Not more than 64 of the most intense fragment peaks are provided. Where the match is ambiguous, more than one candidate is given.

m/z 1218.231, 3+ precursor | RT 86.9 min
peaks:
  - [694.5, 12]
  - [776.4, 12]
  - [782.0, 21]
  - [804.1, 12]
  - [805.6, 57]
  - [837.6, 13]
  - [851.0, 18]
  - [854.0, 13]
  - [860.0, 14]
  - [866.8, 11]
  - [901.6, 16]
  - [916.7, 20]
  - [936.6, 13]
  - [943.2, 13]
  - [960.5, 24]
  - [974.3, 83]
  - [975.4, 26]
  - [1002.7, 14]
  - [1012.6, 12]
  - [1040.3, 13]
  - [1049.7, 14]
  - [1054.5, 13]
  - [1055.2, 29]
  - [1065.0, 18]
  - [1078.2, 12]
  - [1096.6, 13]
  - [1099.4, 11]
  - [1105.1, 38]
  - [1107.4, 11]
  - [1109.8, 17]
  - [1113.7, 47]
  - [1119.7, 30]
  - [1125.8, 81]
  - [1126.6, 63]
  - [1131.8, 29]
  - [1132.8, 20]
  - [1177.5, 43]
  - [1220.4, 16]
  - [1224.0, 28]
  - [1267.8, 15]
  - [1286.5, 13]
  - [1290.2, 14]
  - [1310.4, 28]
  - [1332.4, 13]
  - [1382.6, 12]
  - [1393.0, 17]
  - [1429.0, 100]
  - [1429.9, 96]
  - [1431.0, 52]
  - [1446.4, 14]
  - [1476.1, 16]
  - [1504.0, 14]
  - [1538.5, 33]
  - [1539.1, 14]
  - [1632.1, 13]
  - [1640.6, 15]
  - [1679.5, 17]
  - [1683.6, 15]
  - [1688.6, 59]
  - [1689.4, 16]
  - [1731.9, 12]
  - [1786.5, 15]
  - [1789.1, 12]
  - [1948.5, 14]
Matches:
1. FMPSDAGGEVKTIEMHHEEVPEAGPGDNVGFNVR (weak, 60%)
Precursor neutral mass: 3651.671 Da
Assignments:
  805.6 y7
  1119.7 b11
  1125.8 y32(3+)
  1131.8 y11
  1132.8 y11 13C
  1267.8 y23(2+)
  1290.2 b24(2+)
  1429.0 y14
  1429.9 y14 13C
  1538.5 y29(2+)

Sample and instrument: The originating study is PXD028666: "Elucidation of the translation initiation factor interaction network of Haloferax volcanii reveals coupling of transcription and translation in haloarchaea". The sample was sourced from Haloferax volcanii. The sample: material: cytoplasmic extract, nickel affinity eluate; extract: His6-tag co-affinity isolation, tryptic digest. The sample was digested using trypsin. Instrument: LTQ Orbitrap Velos; fragmentation: CID. Expect fragment mass errors of up to 0.5 m/z.